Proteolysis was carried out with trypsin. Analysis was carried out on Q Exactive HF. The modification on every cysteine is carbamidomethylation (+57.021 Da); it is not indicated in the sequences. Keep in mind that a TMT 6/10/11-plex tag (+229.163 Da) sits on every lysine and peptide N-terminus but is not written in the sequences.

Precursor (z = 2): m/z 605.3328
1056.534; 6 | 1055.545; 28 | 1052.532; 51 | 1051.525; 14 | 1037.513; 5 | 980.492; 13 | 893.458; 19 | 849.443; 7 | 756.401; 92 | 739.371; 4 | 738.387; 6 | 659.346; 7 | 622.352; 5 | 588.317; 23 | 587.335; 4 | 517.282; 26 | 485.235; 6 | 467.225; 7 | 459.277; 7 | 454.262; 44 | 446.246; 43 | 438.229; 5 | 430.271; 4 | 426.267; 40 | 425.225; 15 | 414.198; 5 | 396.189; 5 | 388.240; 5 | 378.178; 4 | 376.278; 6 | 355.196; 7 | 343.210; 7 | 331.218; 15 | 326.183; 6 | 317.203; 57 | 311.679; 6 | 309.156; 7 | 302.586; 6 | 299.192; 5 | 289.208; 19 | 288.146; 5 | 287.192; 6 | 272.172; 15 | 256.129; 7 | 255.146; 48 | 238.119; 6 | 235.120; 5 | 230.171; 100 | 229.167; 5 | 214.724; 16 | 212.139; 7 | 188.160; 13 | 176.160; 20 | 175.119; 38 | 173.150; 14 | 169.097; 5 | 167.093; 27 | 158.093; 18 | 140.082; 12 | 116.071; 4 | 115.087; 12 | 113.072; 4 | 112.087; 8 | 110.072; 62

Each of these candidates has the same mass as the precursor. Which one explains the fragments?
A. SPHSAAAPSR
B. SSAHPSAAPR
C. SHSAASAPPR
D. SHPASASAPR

SHPASASAPR, option D. b and y ions matched to peaks: 5 for A, 6 for B, 6 for C and 11 for D.

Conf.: 99%
What each peak is:
| m/z | ion |
|---|---|
| 230.171 | tag ion |
| 756.401 | y(8) |
| 110.072 | imm(H) |
| 317.203 | b(1) |
| 255.146 | y(2)-NH3 |
| 454.262 | b(2) |
| 426.267 | a(2) |
| 175.119 | y(1) |
| 588.317 | y(6) |
| 893.458 | y(9) |
| 289.208 | a(1) |
| 158.093 | y(1)-NH3 |
| 425.225 | b(7)-H2O^2 |
| 272.172 | y(2) |
| 112.087 | imm(R-NH3) |
| 659.346 | y(7) |
| 343.210 | y(3) |
| 355.196 | b(5)^2 |
| 849.443 | b(7)-H2O |
| 256.129 | internal PAS |
| 238.119 | internal PAS-H2O |
| 485.235 | internal PASASA |
| 738.387 | y(8)-H2O |
| 326.183 | y(3)-NH3 |
| 169.097 | internal PA |
| 414.198 | internal PASAS |
| 622.352 | b(4) |
| 438.229 | y(9)-H2O^2 |
| 235.120 | internal HP |
| 739.371 | y(8)-NH3 |